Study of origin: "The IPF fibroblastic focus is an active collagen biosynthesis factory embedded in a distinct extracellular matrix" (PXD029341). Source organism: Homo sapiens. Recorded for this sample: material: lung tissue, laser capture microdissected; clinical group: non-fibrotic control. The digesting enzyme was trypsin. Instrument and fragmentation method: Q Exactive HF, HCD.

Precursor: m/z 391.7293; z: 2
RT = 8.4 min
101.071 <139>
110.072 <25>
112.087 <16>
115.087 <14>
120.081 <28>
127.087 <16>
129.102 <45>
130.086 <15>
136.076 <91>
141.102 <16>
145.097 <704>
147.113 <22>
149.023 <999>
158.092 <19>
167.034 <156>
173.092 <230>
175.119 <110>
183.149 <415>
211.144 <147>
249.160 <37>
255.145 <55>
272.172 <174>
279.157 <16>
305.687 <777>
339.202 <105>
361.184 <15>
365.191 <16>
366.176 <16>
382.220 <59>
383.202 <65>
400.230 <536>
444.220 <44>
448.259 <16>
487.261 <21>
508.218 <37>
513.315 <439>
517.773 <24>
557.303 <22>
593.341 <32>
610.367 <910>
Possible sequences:
#1 TAPIQPR (99%)
Modified residues: none; Formula: C34H59N11O10; Intensity explained: 74%; Taxon: Homo sapiens; Neutral mass: 781.444 Da
Annotation:
101.071 <139> (Q immonium)
110.072 <25> (unassigned)
112.087 <16> (R-NH3 immonium)
115.087 <14> (unassigned)
120.081 <28> (unassigned)
127.087 <16> (unassigned)
129.102 <45> (unassigned)
130.086 <15> (unassigned)
136.076 <91> (unassigned)
141.102 <16> (unassigned)
145.097 <704> (a2)
147.113 <22> (unassigned)
149.023 <999> (unassigned)
158.092 <19> (y1-NH3)
167.034 <156> (unassigned)
173.092 <230> (b2)
175.119 <110> (y1)
183.149 <415> (int. PI-CO)
211.144 <147> (int. PI)
249.160 <37> (unassigned)
255.145 <55> (y2-NH3)
272.172 <174> (y2)
279.157 <16> (unassigned)
305.687 <777> (y5++)
339.202 <105> (int. PIQ)
361.184 <15> (unassigned)
365.191 <16> (unassigned)
366.176 <16> (unassigned)
382.220 <59> (y3-H2O)
383.202 <65> (y3-NH3)
400.230 <536> (y3)
444.220 <44> (unassigned)
448.259 <16> (unassigned)
487.261 <21> (unassigned)
508.218 <37> (unassigned)
513.315 <439> (y4)
517.773 <24> (unassigned)
557.303 <22> (unassigned)
593.341 <32> (y5-NH3)
610.367 <910> (y5)